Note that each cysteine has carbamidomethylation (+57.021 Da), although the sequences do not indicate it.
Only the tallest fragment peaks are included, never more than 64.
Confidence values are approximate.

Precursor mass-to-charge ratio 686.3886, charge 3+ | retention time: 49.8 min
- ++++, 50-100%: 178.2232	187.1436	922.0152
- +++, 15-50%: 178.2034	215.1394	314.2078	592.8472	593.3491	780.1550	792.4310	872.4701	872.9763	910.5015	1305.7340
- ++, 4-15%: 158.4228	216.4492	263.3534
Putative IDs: {"TIVITSHPGQIVK[+114.0429]HGDIK": "tentative"}
Neutral mass: 2056.144 Da
Labelled peaks:
- y7, 910.50
- y11, 1305.73
- y15++, 872.47
- y16++, 922.02
- b2, 215.14
- b3, 314.21
- a2, 187.14
- y15++ isotope, 872.98

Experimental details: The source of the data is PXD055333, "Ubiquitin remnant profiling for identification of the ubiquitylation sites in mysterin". The analysed material came from Homo sapiens. Conditions of this sample: strain: HEK293T; material: cells; genotype: mysterin RING finger and ATPase mutant (H4014N/K2426A/K2775A) overexpression; extract: K-ε-GG ubiquitin remnant peptide enrichment. Enzyme: trypsin. Setup: Orbitrap Fusion Lumos, HCD.